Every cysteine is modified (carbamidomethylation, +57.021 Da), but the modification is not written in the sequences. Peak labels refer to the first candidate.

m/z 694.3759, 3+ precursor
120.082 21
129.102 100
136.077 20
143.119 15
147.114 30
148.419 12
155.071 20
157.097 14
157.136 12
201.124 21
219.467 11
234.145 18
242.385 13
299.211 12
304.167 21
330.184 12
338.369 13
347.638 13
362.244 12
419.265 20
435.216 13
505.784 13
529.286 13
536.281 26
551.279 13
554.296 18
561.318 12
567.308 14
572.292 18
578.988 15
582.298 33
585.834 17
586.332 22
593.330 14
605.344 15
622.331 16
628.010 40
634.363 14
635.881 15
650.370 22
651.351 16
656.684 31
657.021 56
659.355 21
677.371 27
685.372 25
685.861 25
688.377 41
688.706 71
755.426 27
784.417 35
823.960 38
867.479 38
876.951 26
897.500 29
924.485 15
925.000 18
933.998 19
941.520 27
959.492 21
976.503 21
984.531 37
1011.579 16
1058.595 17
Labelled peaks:
- imm F, 120.082
- y(1)-H2O, 129.102
- y(1), 147.114
- b(2), 201.124
- y(2), 234.145
- b(3)-H2O, 330.184
- y(3), 362.244
- y(4), 419.265
- b(4), 435.216
- y(9)^2, 505.784
- b(9)^2, 536.281
- y(10)-H2O^2, 561.318
- b(5), 572.292
- y(11)^2, 634.363
- y(17)^3, 656.684
- y(17)^3+i, 657.021
- b(6), 685.372
- precursor-H2O^3, 688.377
- precursor-NH3^3, 688.706
- y(13)^2, 755.426
- y(7), 784.417
- y(14)^2, 823.960
- y(15)^2, 867.479
- y(8), 897.500
- b(16)^2, 924.485
- b(17)-NH3^2, 959.492
- y(17)^2, 984.531
Assignment: LSFSHIEKEILNNHGKSK (confidence 0.99)
Mods: none
Monoisotopic mass: 2080.1065 Da
Precursor mass error: -0.3 ppm
Share of listed intensity explained: 54%
Cleavages seen: 14 of 17
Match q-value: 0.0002
Organism: Homo sapiens
Precursor neutral mass: 2080.106 Da

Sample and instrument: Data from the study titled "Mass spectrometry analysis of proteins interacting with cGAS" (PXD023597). Source species: Homo sapiens. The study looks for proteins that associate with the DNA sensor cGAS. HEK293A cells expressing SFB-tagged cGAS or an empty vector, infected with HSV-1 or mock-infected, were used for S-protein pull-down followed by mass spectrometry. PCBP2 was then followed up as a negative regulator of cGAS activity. The sample: strain: HEK293A; material: cell lysate immunoprecipitate; extract: S-protein agarose pull-down, SDS-PAGE gel slices, trypsin digest. The digestion used trypsin. MS/MS on LTQ Orbitrap Elite, fragmentation by HCD.